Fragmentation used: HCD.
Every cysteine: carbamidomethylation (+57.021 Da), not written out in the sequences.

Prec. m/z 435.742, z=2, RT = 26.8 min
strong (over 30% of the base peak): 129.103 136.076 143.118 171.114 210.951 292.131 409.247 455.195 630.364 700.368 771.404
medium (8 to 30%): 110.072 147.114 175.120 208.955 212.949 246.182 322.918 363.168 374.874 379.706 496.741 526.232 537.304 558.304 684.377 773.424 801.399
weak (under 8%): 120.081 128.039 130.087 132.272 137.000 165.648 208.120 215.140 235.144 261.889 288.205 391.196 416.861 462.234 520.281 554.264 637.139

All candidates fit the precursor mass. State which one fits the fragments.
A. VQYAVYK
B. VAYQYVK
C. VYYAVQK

Chosen: B (VAYQYVK).

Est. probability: 99%
Peak identities: y(1)-H2O (129.103), y(1)-NH3 (130.087), Imm-Y (136.076), a(2) (143.118), y(1) (147.114), b(2) (171.114), y(2) (246.182), YQ internal (292.131), AYQ internal (363.168), QYV internal (391.196), y(3) (409.247), YQY internal (455.195), b(4) (462.234), y(4)-NH3 (520.281), AYQY internal (526.232), y(4) (537.304), YQYV internal (554.264), y(5) (700.368), y(6) (771.404)